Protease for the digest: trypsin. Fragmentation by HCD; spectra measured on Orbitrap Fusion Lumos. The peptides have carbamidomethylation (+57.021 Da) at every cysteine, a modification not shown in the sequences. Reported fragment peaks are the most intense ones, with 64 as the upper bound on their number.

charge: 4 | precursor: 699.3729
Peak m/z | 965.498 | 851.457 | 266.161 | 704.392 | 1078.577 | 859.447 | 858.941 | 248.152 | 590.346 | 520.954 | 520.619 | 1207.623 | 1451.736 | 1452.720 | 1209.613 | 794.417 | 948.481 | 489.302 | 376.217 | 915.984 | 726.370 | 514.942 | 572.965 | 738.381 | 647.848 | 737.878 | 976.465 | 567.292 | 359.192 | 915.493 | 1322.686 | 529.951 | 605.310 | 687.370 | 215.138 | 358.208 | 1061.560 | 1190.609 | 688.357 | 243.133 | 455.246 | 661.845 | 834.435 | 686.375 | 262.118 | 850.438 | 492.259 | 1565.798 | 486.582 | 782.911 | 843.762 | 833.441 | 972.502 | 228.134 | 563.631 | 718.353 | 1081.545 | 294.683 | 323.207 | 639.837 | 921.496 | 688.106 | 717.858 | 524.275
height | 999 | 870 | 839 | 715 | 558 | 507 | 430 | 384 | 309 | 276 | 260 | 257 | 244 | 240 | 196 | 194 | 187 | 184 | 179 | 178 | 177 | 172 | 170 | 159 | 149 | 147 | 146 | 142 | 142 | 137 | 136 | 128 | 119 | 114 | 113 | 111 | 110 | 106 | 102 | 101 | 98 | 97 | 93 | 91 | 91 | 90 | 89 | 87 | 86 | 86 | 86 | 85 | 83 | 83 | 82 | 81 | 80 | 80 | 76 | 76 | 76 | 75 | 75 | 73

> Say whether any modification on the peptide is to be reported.
Yes, namely a diglycine remnant of ubiquitin on K9.

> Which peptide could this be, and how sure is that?
HKPPKVQEK(gg)CQLEINFNTLQTK
Posterior probability: 0.90
Lower-ranked matches: HKPPK(gg)VQEKCQLEINFNTLQTK (confidence 0.10)

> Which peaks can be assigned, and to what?
376.217 = y3; 489.302 = y4; 590.346 = y5; 704.392 = y6; 851.457 = y7; 965.498 = y8; 1078.577 = y9; 1207.623 = y10; 843.762 = y20^3; 266.161 = b2; 294.683 = b5^2; 737.878 = b11^2; 492.259 = b11^3; 794.417 = b12^2; 529.951 = b12^3; 858.941 = b13^2; 572.965 = b13^3; 915.493 = b14^2; 972.502 = b15^2; 358.208 = y3-18; 359.192 = y3-17; 686.375 = y6-18; 687.370 = y6-17; 833.441 = y7-18; 834.435 = y7-17; 948.481 = y8-17; 1061.560 = y9-17; 1190.609 = y10-17; 248.152 = b2-18; 850.438 = b13-17^2; 215.138 = TL internal; 228.134 = VQ internal; 243.133 = LE internal; 262.118 = NF internal; 323.207 = KPP internal; 738.381 = b11^2 M+1; 859.447 = b13^2 M+1

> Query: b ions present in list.
b2, b5, b11, b12, b13, b14 and b15.

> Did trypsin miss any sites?
After K5; 1 in total.

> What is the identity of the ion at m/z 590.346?
The ion y5 accounts for m/z 590.346: the last 5 residues (TLQTK), charge 1+.